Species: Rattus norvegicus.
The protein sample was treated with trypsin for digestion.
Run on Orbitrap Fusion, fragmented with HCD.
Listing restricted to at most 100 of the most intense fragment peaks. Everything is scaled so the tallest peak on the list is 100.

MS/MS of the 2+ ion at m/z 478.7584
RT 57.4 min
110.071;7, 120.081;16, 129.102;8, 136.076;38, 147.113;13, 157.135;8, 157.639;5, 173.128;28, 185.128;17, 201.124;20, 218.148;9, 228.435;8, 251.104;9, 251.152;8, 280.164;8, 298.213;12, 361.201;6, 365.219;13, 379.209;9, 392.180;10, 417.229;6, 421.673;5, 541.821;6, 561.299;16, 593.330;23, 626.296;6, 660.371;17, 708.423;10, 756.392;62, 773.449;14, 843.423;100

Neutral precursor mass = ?
955.502 Da, i.e. (m/z − 1.00728) × 2.

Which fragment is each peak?
y1	147.113
y2	218.148
y3	365.219
y5	593.330
y6	756.392
y7	843.423
b2	201.124
y1-H2O	129.102
a2	173.128
int SY	251.104
int YLD	392.180
imm(F)	120.081
imm(Y)	136.076

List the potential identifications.
ISYLDFAK
Est. probability: 99%
Could also be: none

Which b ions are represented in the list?
b2.

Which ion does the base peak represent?
The peak at m/z 843.423 comes from y7, that is, the last 7 residues (SYLDFAK), charge 1+.

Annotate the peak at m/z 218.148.
Ion: y2. m/z: 218.148. Corresponds to the last 2 residues (AK), charge 1+.

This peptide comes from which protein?
Heparan sulfate 2-O-sulfotransferase 1 (Hs2st1, G3V7N0), residues 143 to 150.